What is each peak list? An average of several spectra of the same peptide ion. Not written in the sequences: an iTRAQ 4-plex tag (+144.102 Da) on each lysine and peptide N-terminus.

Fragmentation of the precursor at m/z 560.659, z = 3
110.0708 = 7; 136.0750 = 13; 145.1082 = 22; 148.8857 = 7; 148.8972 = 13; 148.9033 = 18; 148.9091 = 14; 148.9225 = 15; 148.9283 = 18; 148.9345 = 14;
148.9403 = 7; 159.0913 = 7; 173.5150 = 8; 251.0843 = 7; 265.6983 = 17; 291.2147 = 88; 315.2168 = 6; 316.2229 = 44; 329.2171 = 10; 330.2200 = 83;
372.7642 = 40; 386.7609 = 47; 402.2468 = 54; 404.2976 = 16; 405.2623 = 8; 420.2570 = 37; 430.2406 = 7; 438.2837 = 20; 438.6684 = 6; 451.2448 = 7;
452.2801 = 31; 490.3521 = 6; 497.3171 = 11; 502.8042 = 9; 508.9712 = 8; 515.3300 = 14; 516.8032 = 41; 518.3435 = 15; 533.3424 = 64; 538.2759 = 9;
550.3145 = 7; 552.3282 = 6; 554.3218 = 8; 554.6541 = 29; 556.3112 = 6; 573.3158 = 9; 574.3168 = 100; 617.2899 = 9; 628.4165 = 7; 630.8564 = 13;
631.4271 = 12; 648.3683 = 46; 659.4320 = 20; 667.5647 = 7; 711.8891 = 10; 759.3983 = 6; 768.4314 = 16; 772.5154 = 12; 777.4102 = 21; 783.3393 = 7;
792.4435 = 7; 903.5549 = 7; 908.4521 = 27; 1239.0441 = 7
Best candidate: IKEIMEDLEK
Assignment confidence: 99%
Mods: only the fixed ones | Intensity explained: 62%
Marked peaks:
110.0708 = 7 [none]; 136.0750 = 13 [none]; 145.1082 = 22 [cleaved tag]; 148.8857 = 7 [none]; 148.8972 = 13 [none]; 148.9033 = 18 [none]; 148.9091 = 14 [none]; 148.9225 = 15 [none]; 148.9283 = 18 [none]; 148.9345 = 14 [none];
148.9403 = 7 [none]; 159.0913 = 7 [none]; 173.5150 = 8 [none]; 251.0843 = 7 [none]; 265.6983 = 17 [b2²⁺]; 291.2147 = 88 [y1]; 315.2168 = 6 [none]; 316.2229 = 44 [none]; 329.2171 = 10 [none]; 330.2200 = 83 [b3²⁺];
372.7642 = 40 [none]; 386.7609 = 47 [b4²⁺]; 402.2468 = 54 [y2-H2O]; 404.2976 = 16 [none]; 405.2623 = 8 [none]; 420.2570 = 37 [y2]; 430.2406 = 7 [none]; 438.2837 = 20 [none]; 438.6684 = 6 [none]; 451.2448 = 7 [none];
452.2801 = 31 [b5²⁺]; 490.3521 = 6 [none]; 497.3171 = 11 [none]; 502.8042 = 9 [none]; 508.9712 = 8 [none]; 515.3300 = 14 [y3-H2O]; 516.8032 = 41 [b6²⁺]; 518.3435 = 15 [none]; 533.3424 = 64 [y3]; 538.2759 = 9 [none];
550.3145 = 7 [none]; 552.3282 = 6 [none]; 554.3218 = 8 [none]; 554.6541 = 29 [precursor-H2O³⁺]; 556.3112 = 6 [none]; 573.3158 = 9 [none]; 574.3168 = 100 [b7²⁺]; 617.2899 = 9 [none]; 628.4165 = 7 [none]; 630.8564 = 13 [b8²⁺];
631.4271 = 12 [none]; 648.3683 = 46 [y4]; 659.4320 = 20 [b3]; 667.5647 = 7 [none]; 711.8891 = 10 [y9²⁺]; 759.3983 = 6 [y5-H2O]; 768.4314 = 16 [none]; 772.5154 = 12 [b4]; 777.4102 = 21 [y5]; 783.3393 = 7 [none];
792.4435 = 7 [none]; 903.5549 = 7 [b5]; 908.4521 = 27 [y6]; 1239.0441 = 7 [none]

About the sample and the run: Species sampled: Plasmodium falciparum. Fragmentation type: HCD.